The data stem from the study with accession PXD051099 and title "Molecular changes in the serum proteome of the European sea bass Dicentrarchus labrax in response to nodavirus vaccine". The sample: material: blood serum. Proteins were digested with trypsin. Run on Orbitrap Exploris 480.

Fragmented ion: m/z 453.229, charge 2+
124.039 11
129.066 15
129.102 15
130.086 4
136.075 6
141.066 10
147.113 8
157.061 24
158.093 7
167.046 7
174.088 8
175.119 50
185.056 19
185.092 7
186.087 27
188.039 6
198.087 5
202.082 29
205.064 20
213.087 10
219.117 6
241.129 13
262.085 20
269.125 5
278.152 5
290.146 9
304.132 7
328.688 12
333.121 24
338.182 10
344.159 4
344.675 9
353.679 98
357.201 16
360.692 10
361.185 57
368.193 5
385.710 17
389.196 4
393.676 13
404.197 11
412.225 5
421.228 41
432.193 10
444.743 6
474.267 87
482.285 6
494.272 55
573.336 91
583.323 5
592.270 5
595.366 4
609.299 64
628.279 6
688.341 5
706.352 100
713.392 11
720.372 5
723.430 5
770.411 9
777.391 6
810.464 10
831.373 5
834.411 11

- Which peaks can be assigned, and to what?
  175.119 [y1]; 290.146 [y2]; 361.185 [y3]; 474.267 [y4]; 573.336 [y5]; 720.372 [y6]; 360.692 [y6^2]; 777.391 [y7]; 389.196 [y7^2]; 834.411 [y8]; 129.066 [b2]; 186.087 [b3]; 333.121 [b4]; 432.193 [b5]; 344.159 [y3-NH3]; 328.688 [y6-CH4SO^2]; 713.392 [y7-CH4SO]; 357.201 [y7-CH4SO^2]; 770.411 [y8-CH4SO]; 269.125 [b4-CH4SO]; 368.193 [b5-CH4SO]; 158.093 [a3]; 404.197 [a5]; 421.228 [precursor-CH4SO^2]; 262.085 [internal-GGM[Oxidation]]; 304.132 [internal-GM[Oxidation]V]

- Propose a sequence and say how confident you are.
  1. AGGM[Oxidation]VIADR, confident, 99%

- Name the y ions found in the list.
  y1, y2, y3, y4, y5, y6, y7 and y8.

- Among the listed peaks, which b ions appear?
  b2, b3, b4 and b5.

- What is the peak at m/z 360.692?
  Ion: y6^2. m/z: 360.692. Corresponds to the last 6 residues (MVIADR), charge 2+.